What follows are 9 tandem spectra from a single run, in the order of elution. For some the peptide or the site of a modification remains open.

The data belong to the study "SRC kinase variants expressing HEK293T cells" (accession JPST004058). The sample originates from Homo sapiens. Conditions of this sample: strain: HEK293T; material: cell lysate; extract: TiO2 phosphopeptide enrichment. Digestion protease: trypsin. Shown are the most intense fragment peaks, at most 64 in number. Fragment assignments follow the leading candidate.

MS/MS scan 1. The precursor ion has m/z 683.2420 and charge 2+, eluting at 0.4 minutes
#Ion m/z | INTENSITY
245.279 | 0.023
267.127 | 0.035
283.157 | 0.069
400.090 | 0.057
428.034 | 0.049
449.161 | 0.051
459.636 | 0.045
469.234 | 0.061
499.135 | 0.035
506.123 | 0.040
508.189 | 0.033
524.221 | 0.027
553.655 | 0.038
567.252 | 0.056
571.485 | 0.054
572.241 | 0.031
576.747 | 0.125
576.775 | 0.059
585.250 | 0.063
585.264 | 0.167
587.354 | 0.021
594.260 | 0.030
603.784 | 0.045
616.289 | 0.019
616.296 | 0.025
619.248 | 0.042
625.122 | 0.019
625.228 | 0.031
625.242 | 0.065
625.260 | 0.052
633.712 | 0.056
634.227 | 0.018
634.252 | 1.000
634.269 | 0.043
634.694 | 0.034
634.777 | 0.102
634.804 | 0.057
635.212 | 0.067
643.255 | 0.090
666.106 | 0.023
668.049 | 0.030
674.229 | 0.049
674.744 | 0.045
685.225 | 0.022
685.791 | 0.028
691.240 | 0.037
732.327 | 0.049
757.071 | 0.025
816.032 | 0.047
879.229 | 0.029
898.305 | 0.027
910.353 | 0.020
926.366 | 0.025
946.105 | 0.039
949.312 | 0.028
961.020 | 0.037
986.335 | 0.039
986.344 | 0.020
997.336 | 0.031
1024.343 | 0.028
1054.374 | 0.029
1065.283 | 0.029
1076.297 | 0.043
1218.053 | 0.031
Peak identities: 616.296 -> y6, 898.305 -> y8, 879.229 -> b7, 1065.283 -> b9, 469.234 -> y5-H2O, 1054.374 -> y10-H3PO4, 1024.343 -> b10-H3PO4, 634.252 -> precursor-H3PO4²⁺, 674.229 -> precursor-H2O²⁺
Best match: RGS(ph)SS(ph)DEEGGPK 55% / RGS(ph)S(ph)SDEEGGPK 20% / RGSS(ph)S(ph)DEEGGPK 20%

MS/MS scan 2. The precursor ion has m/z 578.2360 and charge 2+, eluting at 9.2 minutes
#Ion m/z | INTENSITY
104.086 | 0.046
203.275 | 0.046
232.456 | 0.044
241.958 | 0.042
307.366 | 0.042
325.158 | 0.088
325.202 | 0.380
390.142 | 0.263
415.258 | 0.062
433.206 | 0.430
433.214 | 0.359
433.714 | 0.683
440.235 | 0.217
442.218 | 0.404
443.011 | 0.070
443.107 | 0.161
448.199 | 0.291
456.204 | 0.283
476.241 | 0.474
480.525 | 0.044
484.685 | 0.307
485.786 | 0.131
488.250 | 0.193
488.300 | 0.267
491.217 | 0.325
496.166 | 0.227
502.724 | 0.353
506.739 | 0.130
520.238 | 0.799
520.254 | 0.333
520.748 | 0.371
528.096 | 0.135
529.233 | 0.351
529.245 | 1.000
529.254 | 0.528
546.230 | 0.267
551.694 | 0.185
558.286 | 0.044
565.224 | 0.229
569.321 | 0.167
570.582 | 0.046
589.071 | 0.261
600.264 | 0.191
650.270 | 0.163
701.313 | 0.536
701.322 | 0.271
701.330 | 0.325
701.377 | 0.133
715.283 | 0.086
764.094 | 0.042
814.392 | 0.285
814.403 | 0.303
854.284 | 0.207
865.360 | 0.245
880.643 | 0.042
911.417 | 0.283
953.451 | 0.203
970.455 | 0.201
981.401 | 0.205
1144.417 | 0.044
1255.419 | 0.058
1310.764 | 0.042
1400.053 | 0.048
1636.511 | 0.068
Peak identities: 440.235 -> y3, 600.264 -> y4, 701.313 -> y5, 814.403 -> y6, 981.401 -> y7, 442.218 -> y7-H3PO4²⁺, 970.455 -> y8-H3PO4, 529.245 -> precursor-H3PO4²⁺
Best match: SSS(ph)LTC(cam)HQR 80% / S(ph)SSLTC(cam)HQR 10% / SS(ph)SLTC(cam)HQR 5%

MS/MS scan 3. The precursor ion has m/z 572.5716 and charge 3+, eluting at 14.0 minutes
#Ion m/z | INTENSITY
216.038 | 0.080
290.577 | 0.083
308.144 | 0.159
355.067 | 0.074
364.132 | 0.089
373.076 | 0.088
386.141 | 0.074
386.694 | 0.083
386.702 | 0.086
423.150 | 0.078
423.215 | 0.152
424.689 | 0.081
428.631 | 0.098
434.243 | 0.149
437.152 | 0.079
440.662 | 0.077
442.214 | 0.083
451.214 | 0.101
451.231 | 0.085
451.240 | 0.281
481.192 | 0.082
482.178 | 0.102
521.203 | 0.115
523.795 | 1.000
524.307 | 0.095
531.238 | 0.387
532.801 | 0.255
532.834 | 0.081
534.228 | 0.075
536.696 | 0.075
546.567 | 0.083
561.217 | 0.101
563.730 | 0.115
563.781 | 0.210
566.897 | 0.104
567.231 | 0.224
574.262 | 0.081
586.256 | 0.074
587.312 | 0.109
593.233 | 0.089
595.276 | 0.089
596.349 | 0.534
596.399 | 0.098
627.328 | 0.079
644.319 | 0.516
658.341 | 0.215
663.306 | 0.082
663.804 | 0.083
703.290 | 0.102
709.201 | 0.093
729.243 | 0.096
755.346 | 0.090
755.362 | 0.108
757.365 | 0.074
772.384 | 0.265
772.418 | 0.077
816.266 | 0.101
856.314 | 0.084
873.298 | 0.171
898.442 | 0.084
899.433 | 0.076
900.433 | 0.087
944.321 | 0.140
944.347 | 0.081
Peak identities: 531.238 -> y4, 644.319 -> y5, 772.384 -> y6, 386.694 -> y6²⁺, 900.433 -> y8, 663.306 -> y12²⁺, 729.243 -> b5, 816.266 -> b6, 873.298 -> b7, 437.152 -> b7²⁺, 944.321 -> b8, 536.696 -> b9²⁺, 593.233 -> b10²⁺, 755.346 -> y6-NH3, 442.214 -> y8-NH3²⁺, 586.256 -> y11-NH3²⁺, 428.631 -> b7-NH3²⁺, 566.897 -> precursor-NH3³⁺, 663.804 -> y12²⁺ iso1
Best match: FY(ph)HSNSGAQLSHC(cam)K 95%

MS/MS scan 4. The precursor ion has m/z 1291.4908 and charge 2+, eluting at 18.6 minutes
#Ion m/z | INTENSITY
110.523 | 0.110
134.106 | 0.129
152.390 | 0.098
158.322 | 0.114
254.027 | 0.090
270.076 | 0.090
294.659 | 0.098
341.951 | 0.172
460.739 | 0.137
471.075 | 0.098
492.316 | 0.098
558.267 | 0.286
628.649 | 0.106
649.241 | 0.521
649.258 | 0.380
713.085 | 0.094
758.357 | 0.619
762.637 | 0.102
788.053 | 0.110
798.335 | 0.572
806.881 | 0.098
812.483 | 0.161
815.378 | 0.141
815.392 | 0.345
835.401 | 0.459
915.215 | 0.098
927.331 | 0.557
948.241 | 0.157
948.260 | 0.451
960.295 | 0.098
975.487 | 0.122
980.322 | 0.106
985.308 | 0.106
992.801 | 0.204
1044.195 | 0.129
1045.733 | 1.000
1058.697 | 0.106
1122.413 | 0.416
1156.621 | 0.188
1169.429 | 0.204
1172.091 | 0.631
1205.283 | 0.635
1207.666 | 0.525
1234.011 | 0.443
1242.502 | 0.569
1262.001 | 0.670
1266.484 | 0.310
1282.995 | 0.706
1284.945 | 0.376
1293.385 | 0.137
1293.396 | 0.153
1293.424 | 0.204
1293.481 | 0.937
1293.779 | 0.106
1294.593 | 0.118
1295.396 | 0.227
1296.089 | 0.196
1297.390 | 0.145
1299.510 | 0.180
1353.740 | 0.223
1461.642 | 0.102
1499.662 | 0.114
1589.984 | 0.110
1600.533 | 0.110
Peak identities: 835.401 -> y8, 649.258 -> b6, 1122.413 -> b10, 1266.484 -> b12, 1299.510 -> y12-NH3, 1600.533 -> b15-H2O, 1242.502 -> precursor-H3PO4²⁺, 1282.995 -> precursor-NH3²⁺
Best match: GTM(ox)DDISQEEGSS(ph)QGEDSVSGSQR 20% / GTM(ox)DDISQEEGSSQGEDS(ph)VSGSQR 15% / GTM(ox)DDISQEEGSSQGEDSVS(ph)GSQR 10% / GTM(ox)DDISQEEGS(ph)SQGEDSVSGSQR 5%

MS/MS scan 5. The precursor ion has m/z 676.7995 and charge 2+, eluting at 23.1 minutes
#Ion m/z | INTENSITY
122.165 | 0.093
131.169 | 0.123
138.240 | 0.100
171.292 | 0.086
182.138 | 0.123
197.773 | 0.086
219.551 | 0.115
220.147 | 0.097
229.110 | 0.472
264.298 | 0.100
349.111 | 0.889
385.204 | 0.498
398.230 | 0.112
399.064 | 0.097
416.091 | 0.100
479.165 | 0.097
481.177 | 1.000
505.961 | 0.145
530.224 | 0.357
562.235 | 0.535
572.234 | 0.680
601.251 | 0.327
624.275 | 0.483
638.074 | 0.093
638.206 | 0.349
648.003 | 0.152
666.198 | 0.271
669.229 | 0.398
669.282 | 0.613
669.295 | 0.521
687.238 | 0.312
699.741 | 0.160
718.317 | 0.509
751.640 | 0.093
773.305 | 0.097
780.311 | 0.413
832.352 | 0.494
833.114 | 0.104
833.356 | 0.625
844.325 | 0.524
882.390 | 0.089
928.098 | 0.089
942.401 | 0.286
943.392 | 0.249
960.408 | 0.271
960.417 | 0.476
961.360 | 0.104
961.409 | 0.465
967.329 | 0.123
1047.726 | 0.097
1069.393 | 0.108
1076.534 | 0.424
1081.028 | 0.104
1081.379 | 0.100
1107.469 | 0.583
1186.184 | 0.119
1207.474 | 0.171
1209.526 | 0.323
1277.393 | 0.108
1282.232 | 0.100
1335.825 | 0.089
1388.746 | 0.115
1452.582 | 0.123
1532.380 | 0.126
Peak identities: 718.317 -> y5, 832.352 -> y6, 960.417 -> y7, 1107.469 -> y8, 942.401 -> y7-H2O, 943.392 -> y7-NH3, 961.360 -> b8-H2O
Best match: GSTFQNTY(ph)NLK 90%

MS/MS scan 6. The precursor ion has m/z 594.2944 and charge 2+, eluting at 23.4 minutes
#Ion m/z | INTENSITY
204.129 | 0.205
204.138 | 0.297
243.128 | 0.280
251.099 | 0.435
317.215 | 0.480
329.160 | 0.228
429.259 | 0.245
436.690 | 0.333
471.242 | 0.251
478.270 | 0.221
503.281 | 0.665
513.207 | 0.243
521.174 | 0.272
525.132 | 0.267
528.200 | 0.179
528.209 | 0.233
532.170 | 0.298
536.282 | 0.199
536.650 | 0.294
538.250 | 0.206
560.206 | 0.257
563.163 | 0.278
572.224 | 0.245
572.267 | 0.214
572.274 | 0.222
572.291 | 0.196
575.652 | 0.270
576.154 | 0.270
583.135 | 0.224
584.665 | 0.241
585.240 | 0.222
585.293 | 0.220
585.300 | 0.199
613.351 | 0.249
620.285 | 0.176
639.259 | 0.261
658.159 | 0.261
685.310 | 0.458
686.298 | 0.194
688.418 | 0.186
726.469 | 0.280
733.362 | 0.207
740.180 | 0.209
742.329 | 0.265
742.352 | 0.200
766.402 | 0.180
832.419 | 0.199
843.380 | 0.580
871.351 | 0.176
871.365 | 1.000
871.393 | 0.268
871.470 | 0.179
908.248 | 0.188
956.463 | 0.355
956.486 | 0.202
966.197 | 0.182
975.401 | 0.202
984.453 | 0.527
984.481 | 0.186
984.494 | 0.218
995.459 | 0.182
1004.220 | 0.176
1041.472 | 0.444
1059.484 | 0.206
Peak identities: 317.215 -> y3, 503.281 -> y5, 572.224 -> b4, 685.310 -> b5, 742.329 -> b6, 871.365 -> b7, 984.453 -> b8, 1041.472 -> b9, 843.380 -> a7, 956.463 -> a8, 585.293 -> precursor-H2O²⁺
Best match: RY(ph)TAIGELGK 99%

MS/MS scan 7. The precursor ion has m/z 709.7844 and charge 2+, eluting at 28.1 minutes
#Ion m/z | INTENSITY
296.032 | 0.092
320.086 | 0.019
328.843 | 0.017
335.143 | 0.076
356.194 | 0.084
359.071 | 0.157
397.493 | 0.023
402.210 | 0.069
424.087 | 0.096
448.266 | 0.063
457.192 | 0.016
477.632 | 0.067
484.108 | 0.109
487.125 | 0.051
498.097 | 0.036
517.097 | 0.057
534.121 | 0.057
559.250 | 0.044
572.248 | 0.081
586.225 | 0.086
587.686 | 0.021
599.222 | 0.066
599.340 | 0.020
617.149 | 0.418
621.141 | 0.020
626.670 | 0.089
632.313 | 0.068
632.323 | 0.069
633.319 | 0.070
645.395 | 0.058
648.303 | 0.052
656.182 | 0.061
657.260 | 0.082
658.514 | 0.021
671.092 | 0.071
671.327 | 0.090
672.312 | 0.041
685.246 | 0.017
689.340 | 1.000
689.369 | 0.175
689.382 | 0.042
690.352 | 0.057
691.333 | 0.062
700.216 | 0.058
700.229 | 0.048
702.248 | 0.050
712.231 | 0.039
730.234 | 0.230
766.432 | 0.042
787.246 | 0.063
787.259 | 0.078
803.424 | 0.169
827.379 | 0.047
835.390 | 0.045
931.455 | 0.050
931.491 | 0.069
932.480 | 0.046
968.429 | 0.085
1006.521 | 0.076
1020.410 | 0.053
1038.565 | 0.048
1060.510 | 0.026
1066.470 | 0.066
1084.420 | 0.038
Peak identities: 632.323 -> y5, 689.340 -> y6, 931.455 -> y8, 1060.510 -> y9, 617.149 -> b4, 730.234 -> b5, 787.259 -> b6, 1084.420 -> b9, 671.327 -> y6-H2O, 672.312 -> y6-NH3, 712.231 -> b5-H2O
Best match: DY(ph)EEIGPSIC(cam)R 99%

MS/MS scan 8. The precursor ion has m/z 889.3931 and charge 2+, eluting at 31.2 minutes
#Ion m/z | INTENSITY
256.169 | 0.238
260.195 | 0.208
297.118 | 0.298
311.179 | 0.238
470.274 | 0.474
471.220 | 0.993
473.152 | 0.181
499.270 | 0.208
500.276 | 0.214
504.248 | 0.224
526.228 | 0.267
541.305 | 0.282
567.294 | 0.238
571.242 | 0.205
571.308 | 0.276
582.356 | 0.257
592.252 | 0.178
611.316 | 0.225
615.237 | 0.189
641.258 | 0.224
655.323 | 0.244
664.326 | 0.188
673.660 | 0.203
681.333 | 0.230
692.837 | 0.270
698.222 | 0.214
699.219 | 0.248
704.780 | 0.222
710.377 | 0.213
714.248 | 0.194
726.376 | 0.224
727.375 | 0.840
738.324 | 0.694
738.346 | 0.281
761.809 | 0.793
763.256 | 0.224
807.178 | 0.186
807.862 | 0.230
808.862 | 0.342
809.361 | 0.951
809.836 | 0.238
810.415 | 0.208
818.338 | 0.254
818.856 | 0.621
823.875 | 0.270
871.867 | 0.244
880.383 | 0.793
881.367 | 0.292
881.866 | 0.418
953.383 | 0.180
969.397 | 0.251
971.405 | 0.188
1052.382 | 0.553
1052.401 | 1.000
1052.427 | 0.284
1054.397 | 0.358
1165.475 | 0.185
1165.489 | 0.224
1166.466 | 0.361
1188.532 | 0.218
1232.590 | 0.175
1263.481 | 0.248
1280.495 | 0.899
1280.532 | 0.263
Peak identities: 260.195 -> y2, 738.324 -> y6, 809.361 -> y7, 1052.401 -> y8, 1165.475 -> y9, 1280.495 -> y10, 704.780 -> y12²⁺, 761.809 -> y13²⁺, 818.338 -> y14²⁺, 256.169 -> b3, 726.376 -> b8, 969.397 -> b9, 504.248 -> y4-NH3, 1263.481 -> y10-NH3, 809.836 -> y14-NH3²⁺, 880.383 -> precursor-H2O²⁺
Best match: AALNGADIY(ph)AGC(cam)C(cam)TLK 99%

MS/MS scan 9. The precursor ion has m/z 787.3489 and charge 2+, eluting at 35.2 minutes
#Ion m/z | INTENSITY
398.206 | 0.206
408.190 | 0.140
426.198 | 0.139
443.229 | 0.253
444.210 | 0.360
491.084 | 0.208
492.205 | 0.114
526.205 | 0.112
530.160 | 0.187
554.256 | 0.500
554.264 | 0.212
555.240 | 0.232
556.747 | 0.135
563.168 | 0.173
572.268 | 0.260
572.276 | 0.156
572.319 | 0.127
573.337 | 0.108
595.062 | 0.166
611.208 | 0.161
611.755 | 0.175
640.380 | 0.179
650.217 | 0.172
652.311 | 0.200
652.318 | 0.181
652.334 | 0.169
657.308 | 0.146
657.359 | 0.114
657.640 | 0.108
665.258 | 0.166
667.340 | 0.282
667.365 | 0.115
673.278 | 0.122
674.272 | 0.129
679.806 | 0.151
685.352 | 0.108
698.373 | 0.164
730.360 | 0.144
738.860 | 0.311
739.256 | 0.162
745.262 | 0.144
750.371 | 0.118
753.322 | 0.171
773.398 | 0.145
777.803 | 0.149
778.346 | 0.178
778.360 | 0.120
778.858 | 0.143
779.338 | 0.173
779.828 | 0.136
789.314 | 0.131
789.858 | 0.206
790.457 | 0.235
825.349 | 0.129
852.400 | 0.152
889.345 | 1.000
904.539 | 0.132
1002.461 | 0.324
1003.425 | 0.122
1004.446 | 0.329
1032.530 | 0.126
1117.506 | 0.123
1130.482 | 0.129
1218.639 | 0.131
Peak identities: 526.205 -> y4, 673.278 -> y5, 889.345 -> y7, 1130.482 -> y9, 444.210 -> b4, 572.268 -> b5, 685.352 -> b6, 556.747 -> y9-H2O²⁺, 426.198 -> b4-H2O, 554.256 -> b5-H2O, 555.240 -> b5-NH3, 667.340 -> b6-H2O, 657.359 -> a6, 778.346 -> precursor-H2O²⁺, 443.229 -> int. SNLQ
Best match: ESNLQLTDFS(ph)PSR 65% / ESNLQLTDFSPS(ph)R 35%